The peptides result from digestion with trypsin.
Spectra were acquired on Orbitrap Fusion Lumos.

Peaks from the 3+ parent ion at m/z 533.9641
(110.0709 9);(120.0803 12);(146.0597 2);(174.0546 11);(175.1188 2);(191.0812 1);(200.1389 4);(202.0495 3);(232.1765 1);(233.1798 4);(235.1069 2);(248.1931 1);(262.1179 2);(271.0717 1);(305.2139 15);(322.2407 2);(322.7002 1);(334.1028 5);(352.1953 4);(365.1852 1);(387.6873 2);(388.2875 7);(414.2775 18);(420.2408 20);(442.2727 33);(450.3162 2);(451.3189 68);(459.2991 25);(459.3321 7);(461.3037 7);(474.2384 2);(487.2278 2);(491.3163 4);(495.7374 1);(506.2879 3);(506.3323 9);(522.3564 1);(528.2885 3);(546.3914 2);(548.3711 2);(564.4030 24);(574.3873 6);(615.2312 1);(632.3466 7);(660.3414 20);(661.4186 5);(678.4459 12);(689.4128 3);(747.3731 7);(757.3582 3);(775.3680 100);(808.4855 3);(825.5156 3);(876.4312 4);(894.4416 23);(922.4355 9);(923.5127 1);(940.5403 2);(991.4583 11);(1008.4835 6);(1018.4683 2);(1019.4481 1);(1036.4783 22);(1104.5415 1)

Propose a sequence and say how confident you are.
  (tmtpro)-HW(diox)DFNIK(tmtpro) (very likely)

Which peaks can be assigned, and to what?
451.32 [y1], 564.40 [y2], 678.45 [y3], 825.52 [y4], 940.54 [y5], 442.27 [b1], 660.34 [b2], 775.37 [b3], 922.44 [b4], 1036.48 [b5], 546.39 [y2-H2O], 661.42 [y3-NH3], 808.49 [y4-NH3], 923.51 [y5-NH3], 757.36 [b3-H2O], 1018.47 [b5-H2O], 1019.45 [b5-NH3], 414.28 [a1], 632.35 [a2], 747.37 [a3], 894.44 [a4], 1008.48 [a5], 528.29 [prec-NH3+++], 262.12 [internal-FN], 334.10 [internal-W(diox)D], 110.07 [H immonium], 120.08 [F immonium], 305.21 [tag ion]

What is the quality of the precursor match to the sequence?
The error is +0.2 ppm relative to the theoretical m/z of 533.9640.

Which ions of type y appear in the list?
y1, y2, y3, y4 and y5.